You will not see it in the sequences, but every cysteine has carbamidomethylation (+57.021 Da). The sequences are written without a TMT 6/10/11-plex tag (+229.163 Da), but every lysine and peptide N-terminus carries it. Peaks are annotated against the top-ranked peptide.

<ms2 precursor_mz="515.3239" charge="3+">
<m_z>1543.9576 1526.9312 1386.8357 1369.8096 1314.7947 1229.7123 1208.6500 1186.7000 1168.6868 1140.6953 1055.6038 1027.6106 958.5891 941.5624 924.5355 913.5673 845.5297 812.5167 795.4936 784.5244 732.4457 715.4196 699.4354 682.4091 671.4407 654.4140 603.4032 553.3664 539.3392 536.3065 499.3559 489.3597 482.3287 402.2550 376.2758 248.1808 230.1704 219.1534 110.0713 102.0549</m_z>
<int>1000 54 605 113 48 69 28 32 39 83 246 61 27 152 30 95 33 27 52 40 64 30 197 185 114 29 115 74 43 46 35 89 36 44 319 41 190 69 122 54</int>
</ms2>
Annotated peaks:
mz,ion
376.2758,y1
489.3597,y2
603.4032,y3
732.4457,y4
845.5297,y5
499.3559,b2
699.4354,b4
812.5167,b5
941.5624,b6
1055.6038,b7
1168.6868,b8
715.4196,y4-17
482.3287,b2-17
553.3664,b3-17
682.4091,b4-17
795.4936,b5-17
924.5355,b6-17
671.4407,a4
784.5244,a5
913.5673,a6
1027.6106,a7
1140.6953,a8
1543.9576,parent
102.0549,E immonium
230.1704,tag ion
Rank 1: LRAEIENIK (prob. 99%)
Modifications: only the fixed ones
Monoisotopic mass: 1542.9499 Da
Precursor error: -0.0 ppm
Share of listed intensity explained: 71%
Protein match: Keratin, type II cytoskeletal 4 (KRT4, P19013)
Species: Homo sapiens
Precursor neutral mass: 1542.950 Da
Order taken from the database: L1-R2, A3-E4

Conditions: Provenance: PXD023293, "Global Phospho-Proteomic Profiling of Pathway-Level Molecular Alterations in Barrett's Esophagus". Sample origin: Homo sapiens. Experimental condition: material: esophageal biopsy; multiplexed: Barrett's esophagus, paired adjacent normal and non-Barrett's control biopsies. The enzyme used for digestion was trypsin. What were the spectra measured on? Q Exactive HF-X. Processing: isotope clusters collapsed and converted to charge 1; other peaks left as measured.